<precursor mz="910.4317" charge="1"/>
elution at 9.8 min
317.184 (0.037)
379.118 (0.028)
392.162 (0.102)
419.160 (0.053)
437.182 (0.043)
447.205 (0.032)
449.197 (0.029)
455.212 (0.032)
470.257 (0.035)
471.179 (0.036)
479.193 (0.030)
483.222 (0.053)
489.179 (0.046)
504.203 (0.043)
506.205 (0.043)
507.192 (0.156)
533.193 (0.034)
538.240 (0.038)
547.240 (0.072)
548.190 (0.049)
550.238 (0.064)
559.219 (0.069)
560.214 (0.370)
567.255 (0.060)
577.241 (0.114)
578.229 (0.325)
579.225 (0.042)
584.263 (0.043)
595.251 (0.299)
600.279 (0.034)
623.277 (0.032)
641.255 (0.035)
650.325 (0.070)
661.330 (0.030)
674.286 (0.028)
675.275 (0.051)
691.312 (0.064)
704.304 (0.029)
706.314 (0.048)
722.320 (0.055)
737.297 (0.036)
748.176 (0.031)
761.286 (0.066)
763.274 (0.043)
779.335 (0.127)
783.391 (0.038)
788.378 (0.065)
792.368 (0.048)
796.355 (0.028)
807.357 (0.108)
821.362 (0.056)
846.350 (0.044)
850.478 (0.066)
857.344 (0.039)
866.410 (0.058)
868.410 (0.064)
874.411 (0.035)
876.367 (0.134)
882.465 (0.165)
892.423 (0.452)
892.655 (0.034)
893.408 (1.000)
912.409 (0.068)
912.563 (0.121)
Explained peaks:
- 437.182: b4
- 595.251: b6 +SA
- 779.335: b8 +PS
- 506.205: b5-18
- 507.192: b5-17
- 577.241: b6-18
- 578.229: b6-17
- 674.286: b7-18
- 675.275: b7-17
- 567.255: a6
- 892.423: parent-18
- 893.408: parent-17
- 579.225: b6-17 isotope
Candidate: QHGNSAPSL
Confidence in the match: 90%
Alternatives: n/a
Explained intensity: 47%
Cleavages seen: 3 of 8
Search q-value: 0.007
Species: Homo sapiens
Measured neutral mass: 909.424 Da

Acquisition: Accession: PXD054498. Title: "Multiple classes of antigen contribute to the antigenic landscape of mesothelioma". The sample was taken from Homo sapiens. The study maps the HLA class I immunopeptidome of mesothelioma to find candidate vaccine antigens such as cancer-testis antigens, endogenous retrovirus peptides and modified peptides. This deposit holds four pleural effusion cell samples, one per patient with epithelioid mesothelioma, each analysed once; there is no control group. Sample conditions: material: pleural effusion cells; clinical group: epithelioid malignant pleural mesothelioma; extract: HLA class I peptides (W6/32 immunoprecipitation). The peptides went into the measurement without being digested by a protease. MS used: Bruker Daltonics timsTOF series.